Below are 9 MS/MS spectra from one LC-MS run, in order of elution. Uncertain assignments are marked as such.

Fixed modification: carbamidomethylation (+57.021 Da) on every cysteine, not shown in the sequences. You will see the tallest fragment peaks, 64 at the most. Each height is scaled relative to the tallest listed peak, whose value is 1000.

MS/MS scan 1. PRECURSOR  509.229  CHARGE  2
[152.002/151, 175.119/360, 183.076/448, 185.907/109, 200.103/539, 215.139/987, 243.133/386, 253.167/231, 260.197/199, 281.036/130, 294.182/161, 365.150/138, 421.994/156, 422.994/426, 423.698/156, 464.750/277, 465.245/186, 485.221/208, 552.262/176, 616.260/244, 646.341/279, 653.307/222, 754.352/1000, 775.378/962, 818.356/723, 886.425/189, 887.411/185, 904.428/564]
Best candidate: AQTTMYM[+15.9949]R
Confidence: 0.90
Other contenders: AQTTM[+15.9949]YMR 0.05
Share of listed intensity explained: 40%
Backbone bonds with an ion: 4 of 7
Labelled peaks, assuming the first:
175.119 → y1
183.076 → b2-NH3
200.103 → b2
485.221 → y3
552.262 → y4-CH4SO
616.260 → y4
653.307 → y5-CH4SO
754.352 → y6-CH4SO
818.356 → y6

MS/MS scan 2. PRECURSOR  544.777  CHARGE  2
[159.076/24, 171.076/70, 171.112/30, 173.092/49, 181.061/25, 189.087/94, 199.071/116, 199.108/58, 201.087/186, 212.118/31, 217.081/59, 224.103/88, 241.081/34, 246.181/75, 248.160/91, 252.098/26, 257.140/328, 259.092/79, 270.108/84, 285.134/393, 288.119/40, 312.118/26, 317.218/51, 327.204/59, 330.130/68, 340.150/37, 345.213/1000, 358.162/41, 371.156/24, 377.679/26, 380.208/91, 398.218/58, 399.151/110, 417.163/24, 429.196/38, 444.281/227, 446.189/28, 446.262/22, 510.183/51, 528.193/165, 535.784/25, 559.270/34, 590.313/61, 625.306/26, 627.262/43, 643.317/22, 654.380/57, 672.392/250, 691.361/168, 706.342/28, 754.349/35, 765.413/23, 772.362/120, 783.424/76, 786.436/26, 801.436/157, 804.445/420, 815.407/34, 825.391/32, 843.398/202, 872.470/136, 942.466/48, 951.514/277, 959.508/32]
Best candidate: ESAEEVVPTK
Confidence: 0.99
Share of listed intensity explained: 54%
Backbone bonds with an ion: 7 of 9
Labelled peaks:
159.076 → int(SA)
171.112 → int(PT-CO)
173.092 → int(AE-CO)
189.087 → a2
199.071 → b2-H2O
199.108 → int(PT)
201.087 → int(AE)
217.081 → b2
241.081 → int(EE-H2O)
248.160 → y2
259.092 → int(EE)
270.108 → b3-H2O
288.119 → b3
312.118 → int(AEE-H2O)
327.204 → y3-H2O
330.130 → int(AEE)
340.150 → int(EEV-H2O)
345.213 → y3
358.162 → int(EEV)
399.151 → b4-H2O
417.163 → b4
429.196 → int(AEEV)
444.281 → y4
528.193 → b5-H2O
627.262 → b6-H2O
654.380 → y6-H2O
672.392 → y6
783.424 → y7-H2O
801.436 → y7
872.470 → y8
959.508 → y9
Probably mixed in: HFITGSEAVK [z=2] - y2 246.181, b2 285.134, y3 317.218, b3 398.218, y4 446.262, y6 590.313, b6 643.317, y7 691.361, b7 772.362, y8 804.445, b8 843.398, b9 942.466, y9 951.514

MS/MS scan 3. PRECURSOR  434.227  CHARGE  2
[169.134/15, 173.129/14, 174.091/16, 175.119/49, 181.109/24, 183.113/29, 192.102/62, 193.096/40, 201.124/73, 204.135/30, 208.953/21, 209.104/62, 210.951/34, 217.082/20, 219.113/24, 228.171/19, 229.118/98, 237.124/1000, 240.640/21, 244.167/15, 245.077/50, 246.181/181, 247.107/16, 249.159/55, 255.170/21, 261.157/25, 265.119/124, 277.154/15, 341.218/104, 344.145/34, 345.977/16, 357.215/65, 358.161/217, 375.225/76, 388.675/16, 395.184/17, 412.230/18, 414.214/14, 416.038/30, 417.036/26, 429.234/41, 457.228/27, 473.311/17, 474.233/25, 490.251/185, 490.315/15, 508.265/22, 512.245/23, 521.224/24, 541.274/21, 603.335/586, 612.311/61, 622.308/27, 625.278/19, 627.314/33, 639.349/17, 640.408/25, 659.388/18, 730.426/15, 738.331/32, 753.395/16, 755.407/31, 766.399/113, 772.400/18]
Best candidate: TYIDEVK
Confidence: 0.99
Share of listed intensity explained: 71%
Backbone bonds with an ion: 5 of 6
Labelled peaks:
201.124 → int(ID-CO)
217.082 → int(DE-CO)
228.171 → y2-H2O
229.118 → int(ID)
237.124 → a2
245.077 → int(DE)
246.181 → y2
247.107 → b2-H2O
249.159 → int(YI-CO)
265.119 → b2
277.154 → int(YI)
344.145 → int(DEV)
357.215 → y3-H2O
358.161 → int(IDE)
375.225 → y3
457.228 → int(IDEV)
490.251 → y4
521.224 → int(YIDE)
603.335 → y5
766.399 → y6

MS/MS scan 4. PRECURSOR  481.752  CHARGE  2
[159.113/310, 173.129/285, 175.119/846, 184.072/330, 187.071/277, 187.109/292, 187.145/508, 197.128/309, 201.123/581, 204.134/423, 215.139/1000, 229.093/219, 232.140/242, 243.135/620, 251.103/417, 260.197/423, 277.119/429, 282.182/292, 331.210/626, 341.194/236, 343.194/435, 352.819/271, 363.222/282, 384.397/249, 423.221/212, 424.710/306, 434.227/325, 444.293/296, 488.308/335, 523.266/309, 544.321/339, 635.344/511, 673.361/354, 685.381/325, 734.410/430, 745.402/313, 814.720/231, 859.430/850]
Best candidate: NNVM[+15.9949]DIIK
Confidence: 0.90
Share of listed intensity explained: 13%
Backbone bonds with an ion: 4 of 7
Labelled peaks:
229.093 → b2
260.197 → y2
488.308 → y4
635.344 → y5
734.410 → y6

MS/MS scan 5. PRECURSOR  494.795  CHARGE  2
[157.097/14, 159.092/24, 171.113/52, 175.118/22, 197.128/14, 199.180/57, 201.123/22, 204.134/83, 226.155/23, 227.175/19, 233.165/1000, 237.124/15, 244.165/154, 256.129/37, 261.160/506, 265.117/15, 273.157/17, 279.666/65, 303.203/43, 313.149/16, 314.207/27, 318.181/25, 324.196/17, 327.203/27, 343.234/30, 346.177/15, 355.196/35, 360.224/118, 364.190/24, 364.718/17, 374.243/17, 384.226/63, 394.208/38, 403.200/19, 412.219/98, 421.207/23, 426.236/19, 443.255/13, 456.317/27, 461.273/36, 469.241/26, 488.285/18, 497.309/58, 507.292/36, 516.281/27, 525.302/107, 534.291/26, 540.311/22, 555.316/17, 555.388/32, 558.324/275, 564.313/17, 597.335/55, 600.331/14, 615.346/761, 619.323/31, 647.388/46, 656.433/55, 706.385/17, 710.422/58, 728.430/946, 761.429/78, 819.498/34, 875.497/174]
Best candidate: LFKPENLK
Confidence: 0.80
Other contenders: other 0.20
Labelled peaks:
226.155 → int(KP)
233.165 → a2
261.160 → b2
355.196 → int(KPE)
364.718 → y6(2+)
374.243 → y3
469.241 → int(KPEN)
597.335 → b5-H2O
600.331 → y5
615.346 → b5
710.422 → y6-H2O
728.430 → y6
875.497 → y7

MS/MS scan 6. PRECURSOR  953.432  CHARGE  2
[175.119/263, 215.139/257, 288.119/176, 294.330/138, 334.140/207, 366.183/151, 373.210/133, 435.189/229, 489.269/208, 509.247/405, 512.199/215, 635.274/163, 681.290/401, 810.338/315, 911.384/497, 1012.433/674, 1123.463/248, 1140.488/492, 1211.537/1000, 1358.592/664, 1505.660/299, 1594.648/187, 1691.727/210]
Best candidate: ITGEFFAQTTEGDGNYR
Confidence: 0.99
Share of listed intensity explained: 86%
Backbone bonds with an ion: 11 of 16
Labelled peaks:
175.119 → y1
215.139 → b2
288.119 → int(TGE)
334.140 → int(GEF)
366.183 → int(FFA)
435.189 → int(TGEF)
509.247 → y4
681.290 → y6
810.338 → y7
911.384 → y8
1012.433 → y9
1123.463 → y10-NH3
1140.488 → y10
1211.537 → y11
1358.592 → y12
1505.660 → y13
1691.727 → y15

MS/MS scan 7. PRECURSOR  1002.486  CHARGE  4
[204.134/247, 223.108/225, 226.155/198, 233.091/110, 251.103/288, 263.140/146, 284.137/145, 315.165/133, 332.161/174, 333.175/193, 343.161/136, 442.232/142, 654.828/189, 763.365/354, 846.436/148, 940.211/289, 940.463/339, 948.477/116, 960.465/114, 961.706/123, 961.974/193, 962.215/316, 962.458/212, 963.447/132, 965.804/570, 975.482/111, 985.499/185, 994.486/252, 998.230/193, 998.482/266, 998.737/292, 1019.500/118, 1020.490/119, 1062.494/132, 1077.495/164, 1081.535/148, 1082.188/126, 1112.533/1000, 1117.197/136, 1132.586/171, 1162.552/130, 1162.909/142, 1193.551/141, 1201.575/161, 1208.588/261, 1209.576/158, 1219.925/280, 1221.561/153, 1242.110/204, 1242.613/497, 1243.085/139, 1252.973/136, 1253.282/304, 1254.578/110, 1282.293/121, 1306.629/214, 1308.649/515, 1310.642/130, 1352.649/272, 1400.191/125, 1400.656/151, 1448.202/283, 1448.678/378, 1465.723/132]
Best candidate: YSVGDDKPLHPWEGETNLNYTGPKPPYEYLNVEGK
Confidence: 0.90
Share of listed intensity explained: 56%
Backbone bonds with an ion: 16 of 34
Labelled peaks:
204.134 → y2
223.108 → a2
226.155 → int(KP)
233.091 → b2-H2O
251.103 → b2
284.137 → int(PW)
315.165 → y3-H2O
332.161 → b3-H2O
333.175 → y3
343.161 → int(NVE)
654.828 → y11(2+)
763.365 → int(PPYEYL)
846.436 → y15(2+)
963.447 → b17(2+)
965.804 → y25(3+)
975.482 → b9
998.230 → parent-NH3(4+)
998.482 → parent-NH3(4+) iso1
998.737 → parent-NH3(4+) iso2
1019.500 → b27(3+)
1062.494 → b28(3+)
1081.535 → y28(3+)
1112.533 → b10
1162.552 → y30(3+)
1209.576 → b11
1219.925 → y32(3+)
1242.110 → y22(2+)
1242.613 → y22(2+) iso1
1306.629 → y23(2+)
1308.649 → y11
1448.202 → y25(2+)

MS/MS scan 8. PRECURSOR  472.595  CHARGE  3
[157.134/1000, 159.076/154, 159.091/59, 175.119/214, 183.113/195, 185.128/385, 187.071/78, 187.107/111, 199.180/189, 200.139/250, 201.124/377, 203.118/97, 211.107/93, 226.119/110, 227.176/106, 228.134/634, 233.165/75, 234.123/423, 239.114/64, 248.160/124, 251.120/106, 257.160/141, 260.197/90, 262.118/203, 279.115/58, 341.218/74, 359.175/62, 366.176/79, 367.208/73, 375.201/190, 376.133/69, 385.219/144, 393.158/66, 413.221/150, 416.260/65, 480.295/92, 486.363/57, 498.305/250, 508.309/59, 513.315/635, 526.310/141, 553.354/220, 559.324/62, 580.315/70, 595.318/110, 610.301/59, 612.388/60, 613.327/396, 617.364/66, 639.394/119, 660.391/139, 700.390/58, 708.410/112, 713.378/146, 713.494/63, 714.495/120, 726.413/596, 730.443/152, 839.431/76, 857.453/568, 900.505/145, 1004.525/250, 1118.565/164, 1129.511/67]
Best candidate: ALINFMLDLHTK
Confidence: 0.99
Share of listed intensity explained: 42%
Backbone bonds with an ion: 9 of 11
Labelled peaks:
157.134 → a2
185.128 → b2
248.160 → y2
341.218 → int(LIN)
366.176 → int(DLH)
367.208 → y3-H2O
375.201 → int(INF)
385.219 → y3
393.158 → int(NFM)
480.295 → y4-H2O
498.305 → y4
559.324 → b5
595.318 → y5-H2O
613.327 → y5
708.410 → y6-H2O
726.413 → y6
857.453 → y7
1004.525 → y8
1118.565 → y9

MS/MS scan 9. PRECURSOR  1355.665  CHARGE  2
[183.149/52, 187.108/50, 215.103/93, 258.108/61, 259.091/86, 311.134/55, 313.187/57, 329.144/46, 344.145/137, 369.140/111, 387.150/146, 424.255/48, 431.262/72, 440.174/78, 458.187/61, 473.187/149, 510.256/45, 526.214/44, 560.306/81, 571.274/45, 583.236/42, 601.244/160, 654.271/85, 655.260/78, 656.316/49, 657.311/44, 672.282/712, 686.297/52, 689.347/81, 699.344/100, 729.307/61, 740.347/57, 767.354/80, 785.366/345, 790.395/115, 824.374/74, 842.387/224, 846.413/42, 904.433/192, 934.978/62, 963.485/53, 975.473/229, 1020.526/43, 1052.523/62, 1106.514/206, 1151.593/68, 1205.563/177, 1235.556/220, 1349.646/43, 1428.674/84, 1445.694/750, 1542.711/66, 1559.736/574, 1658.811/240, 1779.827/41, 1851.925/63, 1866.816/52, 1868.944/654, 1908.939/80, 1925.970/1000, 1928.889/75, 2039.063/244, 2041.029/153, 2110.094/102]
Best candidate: DVEEQALGPIVNPIEMANTEENAVK
Confidence: 0.99
Share of listed intensity explained: 87%
Backbone bonds with an ion: 18 of 24
Labelled peaks:
187.108 → a2
215.103 → b2
258.108 → int(EQ)
259.091 → int(EE)
311.134 → int(EQA-H2O)
313.187 → int(QAL)
329.144 → int(EQA)
344.145 → b3
369.140 → int(EEQ-H2O)
387.150 → int(EEQ)
424.255 → int(PIVN)
431.262 → y4
458.187 → int(EEQA)
473.187 → b4
560.306 → y5
583.236 → b5-H2O
601.244 → b5
654.271 → b6-H2O
655.260 → b6-NH3
672.282 → b6
689.347 → y6
767.354 → b7-H2O
785.366 → b7
790.395 → y7
824.374 → b8-H2O
842.387 → b8
904.433 → y8
934.978 → y17(2+)
963.485 → y18(2+)
975.473 → y9
1052.523 → b10
1106.514 → y10
1151.593 → b11
1235.556 → y11
1428.674 → y13-NH3
1445.694 → y13
1542.711 → y14-NH3
1559.736 → y14
1658.811 → y15
1851.925 → y17-NH3
1868.944 → y17
1908.939 → y18-NH3
1925.970 → y18
2039.063 → y19
2110.094 → y20

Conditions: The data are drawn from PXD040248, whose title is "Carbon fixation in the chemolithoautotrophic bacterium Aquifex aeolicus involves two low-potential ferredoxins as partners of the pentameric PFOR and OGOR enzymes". The origin of the sample is Aquifex aeolicus. Experimental condition: strain: VF5; material: cells; medium: SME mineral medium with thiosulfate under H2/CO2; time: late exponential phase; extract: total protein extract (5% SDS), S-Trap digestion. The digesting enzyme was trypsin. Mass spectrometer Q Exactive, fragmentation HCD.